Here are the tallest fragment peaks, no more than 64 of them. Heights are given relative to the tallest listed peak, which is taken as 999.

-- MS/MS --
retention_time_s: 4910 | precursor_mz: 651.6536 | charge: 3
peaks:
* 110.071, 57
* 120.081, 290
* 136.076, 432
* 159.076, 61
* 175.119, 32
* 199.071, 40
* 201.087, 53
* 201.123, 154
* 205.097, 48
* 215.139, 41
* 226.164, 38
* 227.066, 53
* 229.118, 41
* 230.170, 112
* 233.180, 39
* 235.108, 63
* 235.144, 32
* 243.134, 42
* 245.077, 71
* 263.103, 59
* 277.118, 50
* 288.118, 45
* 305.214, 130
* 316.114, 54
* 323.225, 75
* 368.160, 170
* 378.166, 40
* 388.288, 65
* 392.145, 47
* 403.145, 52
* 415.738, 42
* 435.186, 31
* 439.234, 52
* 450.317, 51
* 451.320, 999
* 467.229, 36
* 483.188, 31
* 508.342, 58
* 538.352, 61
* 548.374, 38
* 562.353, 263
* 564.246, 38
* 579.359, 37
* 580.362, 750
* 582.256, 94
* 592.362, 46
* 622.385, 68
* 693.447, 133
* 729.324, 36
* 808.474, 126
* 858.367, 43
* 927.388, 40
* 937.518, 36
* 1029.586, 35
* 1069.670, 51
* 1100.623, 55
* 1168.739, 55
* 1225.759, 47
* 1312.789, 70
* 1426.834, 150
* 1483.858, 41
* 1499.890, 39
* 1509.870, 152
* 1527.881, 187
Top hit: FGYVDFESAEDLEK(tmtpro) [0.99]
Mods: a TMTpro tag on K14 | Calculated monoisotopic mass: 1951.9376 Da | Mass error: +0.7 ppm | Intensity explained: 73% | Measured neutral mass: 1951.939 Da | Stretches of unproven order: F1-G2, S8-A9
Peak identities: 120.08 imm(F); 136.08 imm(Y); 159.08 internal-SA; 201.09 internal-AE; 201.12 internal-DL-CO; 205.10 b2; 215.14 internal-LE-CO; 226.16 y1^2; 227.07 internal-ED-H2O; 229.12 internal-DL; 235.11 internal-DF-CO; 243.13 internal-LE; 245.08 internal-ED; 263.10 internal-DF; 277.12 internal-FE; 288.12 internal-ESA; 305.21 whole tag; 316.11 internal-AED; 368.16 b3; 378.17 internal-YVD; 392.15 internal-DFE; 403.15 internal-SAED; 435.19 internal-GYVD; 439.23 a4; 451.32 y1; 467.23 b4; 562.35 y2-H2O; 564.25 b5-H2O; 580.36 y2; 582.26 b5; 693.45 y3; 729.32 b6; 808.47 y4; 858.37 b7; 927.39 b8-H2O; 937.52 y5

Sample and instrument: The biological source of the sample is Rattus norvegicus. The sample: material: hippocampus; time: young adult (8 weeks old at start); tmt mix: ethanol gavage and water gavage rats; fraction: 10. The peptides result from digestion with trypsin. Spectrometer: Q Exactive HF.